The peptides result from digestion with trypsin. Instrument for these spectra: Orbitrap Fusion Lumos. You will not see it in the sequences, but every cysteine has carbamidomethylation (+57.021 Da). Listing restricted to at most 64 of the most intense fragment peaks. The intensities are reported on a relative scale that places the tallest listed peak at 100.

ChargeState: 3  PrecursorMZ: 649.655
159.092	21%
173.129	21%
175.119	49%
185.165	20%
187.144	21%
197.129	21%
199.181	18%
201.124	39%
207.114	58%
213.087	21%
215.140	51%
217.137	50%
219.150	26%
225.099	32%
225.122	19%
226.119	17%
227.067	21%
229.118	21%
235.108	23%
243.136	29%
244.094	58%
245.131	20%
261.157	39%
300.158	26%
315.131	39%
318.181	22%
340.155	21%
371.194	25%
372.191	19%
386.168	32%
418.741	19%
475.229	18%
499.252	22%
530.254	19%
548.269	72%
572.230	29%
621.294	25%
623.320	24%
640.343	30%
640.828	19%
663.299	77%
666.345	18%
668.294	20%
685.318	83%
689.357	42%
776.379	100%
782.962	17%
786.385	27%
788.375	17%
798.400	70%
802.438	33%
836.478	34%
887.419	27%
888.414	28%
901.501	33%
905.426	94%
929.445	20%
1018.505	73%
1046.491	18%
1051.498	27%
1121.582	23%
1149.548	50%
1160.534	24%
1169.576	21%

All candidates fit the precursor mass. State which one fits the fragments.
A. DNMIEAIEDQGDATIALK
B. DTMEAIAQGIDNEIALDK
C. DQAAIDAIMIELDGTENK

Pick C, DQAAIDAIMIELDGTENK. b and y ions that find a matching peak: 0 for A, 1 for B and 14 for C.

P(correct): 99%
Peak annotations:
201.124: internal ID-CO
215.140: internal IE-CO
217.137: internal IM-CO
225.122: internal IE-H2O
227.067: b2-NH3
229.118: internal ID
243.136: internal IE
244.094: b2
245.131: internal IM
261.157: y2
300.158: internal AID
315.131: b3
371.194: internal AAID
372.191: y3-H2O
386.168: b4
499.252: b5
530.254: y5-H2O
548.269: y5
663.299: y6
668.294: b7-NH3
685.318: b7
776.379: y7
798.400: b8
887.419: y8-H2O
905.426: y8
929.445: b9
1018.505: y9
1149.548: y10